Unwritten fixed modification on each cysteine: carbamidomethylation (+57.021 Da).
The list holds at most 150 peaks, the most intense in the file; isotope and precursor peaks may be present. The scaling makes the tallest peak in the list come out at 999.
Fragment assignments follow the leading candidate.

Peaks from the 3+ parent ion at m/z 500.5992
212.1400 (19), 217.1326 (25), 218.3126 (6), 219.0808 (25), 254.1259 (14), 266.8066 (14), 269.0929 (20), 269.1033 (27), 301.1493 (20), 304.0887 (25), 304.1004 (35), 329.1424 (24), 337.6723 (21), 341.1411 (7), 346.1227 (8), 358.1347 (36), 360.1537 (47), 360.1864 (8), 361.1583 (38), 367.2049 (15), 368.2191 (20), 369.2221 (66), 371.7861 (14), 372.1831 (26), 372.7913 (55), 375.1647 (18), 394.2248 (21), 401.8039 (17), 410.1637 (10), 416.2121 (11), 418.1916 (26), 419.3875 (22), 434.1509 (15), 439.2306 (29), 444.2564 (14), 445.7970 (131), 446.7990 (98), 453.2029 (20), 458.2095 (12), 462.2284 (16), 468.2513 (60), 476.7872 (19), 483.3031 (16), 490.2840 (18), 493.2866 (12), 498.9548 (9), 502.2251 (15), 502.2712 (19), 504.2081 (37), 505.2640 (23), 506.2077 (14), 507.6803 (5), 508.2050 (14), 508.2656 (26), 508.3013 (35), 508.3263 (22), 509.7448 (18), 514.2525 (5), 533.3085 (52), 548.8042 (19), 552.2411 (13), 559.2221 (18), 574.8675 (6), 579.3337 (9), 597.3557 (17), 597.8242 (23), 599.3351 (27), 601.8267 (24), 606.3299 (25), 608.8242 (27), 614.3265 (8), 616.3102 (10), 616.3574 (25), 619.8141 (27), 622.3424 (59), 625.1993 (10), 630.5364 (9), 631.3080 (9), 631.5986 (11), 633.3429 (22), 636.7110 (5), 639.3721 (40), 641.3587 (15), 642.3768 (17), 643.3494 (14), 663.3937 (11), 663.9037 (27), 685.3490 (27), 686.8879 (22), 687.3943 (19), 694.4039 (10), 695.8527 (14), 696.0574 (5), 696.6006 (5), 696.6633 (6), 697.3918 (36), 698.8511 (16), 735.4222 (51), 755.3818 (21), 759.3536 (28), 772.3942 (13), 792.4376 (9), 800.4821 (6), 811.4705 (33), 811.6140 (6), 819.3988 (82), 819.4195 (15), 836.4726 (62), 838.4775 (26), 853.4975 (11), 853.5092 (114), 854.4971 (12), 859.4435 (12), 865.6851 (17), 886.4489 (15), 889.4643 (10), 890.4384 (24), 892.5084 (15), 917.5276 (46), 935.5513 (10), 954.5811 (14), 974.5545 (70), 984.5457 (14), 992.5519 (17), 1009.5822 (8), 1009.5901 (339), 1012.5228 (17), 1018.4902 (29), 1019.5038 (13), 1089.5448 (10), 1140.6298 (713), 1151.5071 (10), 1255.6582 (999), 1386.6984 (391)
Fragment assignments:
ion	m/z
y3	369.2221
y5	639.3721
y7	853.5092
y8 2+	476.7872
y9	1009.5901
y10	1140.6298
y11	1255.6582
y12	1386.6984
b3	360.1537
y4-NH3	508.3013
y5-NH3	622.3424
y6-NH3	735.4222
y6-NH3 2+	368.2191
y7-NH3	836.4726
y8-NH3	935.5513
y11-NH3 2+	619.8141
Peptide matches: {"LMDMGVTINRPPR": "99%"}
Modifications: none; Elemental formula: C63H110N20O18S2; Calculated monoisotopic mass: 1498.7748 Da; Explained intensity: 55%; Cleavages seen: 8 of 12; Protein: Lactoylglutathione lyase (CCNA_01375, A0A0H3C7Y0); Residues: 95-107; Protein's organism: Caulobacter vibrioides; Residues the ladder does not order: T7-I8, N9-R10, P11-R13

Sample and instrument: The sample analysed here came from Caulobacter vibrioides NA1000. Recorded for this sample: strain: NA1000; material: whole cells. The enzyme used for digestion was trypsin. What were the spectra measured on? timsTOF Pro.